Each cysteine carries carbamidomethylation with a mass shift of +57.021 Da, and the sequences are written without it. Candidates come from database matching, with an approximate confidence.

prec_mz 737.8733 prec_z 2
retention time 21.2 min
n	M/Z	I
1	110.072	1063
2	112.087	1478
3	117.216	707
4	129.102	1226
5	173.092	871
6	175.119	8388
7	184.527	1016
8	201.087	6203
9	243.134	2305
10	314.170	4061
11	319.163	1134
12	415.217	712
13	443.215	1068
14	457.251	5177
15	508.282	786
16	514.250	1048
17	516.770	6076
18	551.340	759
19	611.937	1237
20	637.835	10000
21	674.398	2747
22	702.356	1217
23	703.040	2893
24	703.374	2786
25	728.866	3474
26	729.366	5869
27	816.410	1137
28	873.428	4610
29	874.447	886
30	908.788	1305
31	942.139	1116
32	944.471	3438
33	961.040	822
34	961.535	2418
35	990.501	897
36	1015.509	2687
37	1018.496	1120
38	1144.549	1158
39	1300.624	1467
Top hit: AELEAAGGYRPANR
P(correct): 99%
Alternative assignments: nothing close
PTMs: none
Theoretical neutral mass: 1473.7324 Da
Backbone bonds with an ion: 7 of 13
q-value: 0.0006
Protein: Dihydroxy-acid dehydratase (ilvD, Q0RAS3)
Location: 559-572
Protein's organism: Frankia alni
Order not fixed by the main ion series: A6-R10, P11-N13
Explained peaks:
112.087  imm(R-NH3)
173.092  a2
175.119  y1
201.087  b2
243.134  int. EL
314.170  b3
415.217  a4
443.215  b4
457.251  y4
514.250  b5
516.770  y10²⁺
637.835  y12²⁺
702.356  y13²⁺
728.866  precursor-H2O²⁺
729.366  precursor-NH3²⁺
816.410  y7-NH3
873.428  y8-NH3
944.471  y9-NH3
990.501  a10
1015.509  y10-NH3
1018.496  b10
1144.549  y11-NH3
1300.624  b13

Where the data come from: Sample from Frankia alni ACN14a. Experimental condition: strain: ACN14a. Peptides were generated by digestion with trypsin. MS/MS acquired on Q Exactive.